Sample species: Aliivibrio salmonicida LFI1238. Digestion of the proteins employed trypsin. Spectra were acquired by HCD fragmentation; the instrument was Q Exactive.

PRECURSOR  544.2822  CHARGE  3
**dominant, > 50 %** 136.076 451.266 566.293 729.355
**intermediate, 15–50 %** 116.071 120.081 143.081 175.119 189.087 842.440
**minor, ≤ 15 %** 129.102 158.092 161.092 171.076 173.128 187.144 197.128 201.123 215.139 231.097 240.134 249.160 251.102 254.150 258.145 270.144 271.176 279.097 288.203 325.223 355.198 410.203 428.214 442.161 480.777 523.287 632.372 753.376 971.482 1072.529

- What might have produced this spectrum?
  STVGTITEIYDYLR
Estimated confidence: 99%

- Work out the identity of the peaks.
  136.076 (immonium Y), 158.092 (y1-NH3), 161.092 (a2), 171.076 (b2-H2O), 173.128 (int TV-CO), 175.119 (y1), 187.144 (int TI-CO), 189.087 (b2), 197.128 (int TI-H2O), 201.123 (int TV), 215.139 (int TI), 231.097 (int TE), 240.134 (int TVG-H2O), 251.102 (int YD-CO), 258.145 (int TVG), 270.144 (b3-H2O), 271.176 (y2-NH3), 279.097 (int YD), 288.203 (y2), 428.214 (b5-H2O), 442.161 (int YDY), 451.266 (y3), 566.293 (y4), 729.355 (y5), 842.440 (y6), 971.482 (y7), 1072.529 (y8)

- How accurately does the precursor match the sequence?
  The calculated value is m/z 544.2823, and the resulting error is -0.1 ppm.

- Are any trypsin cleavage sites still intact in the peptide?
  Missed cleavages: none.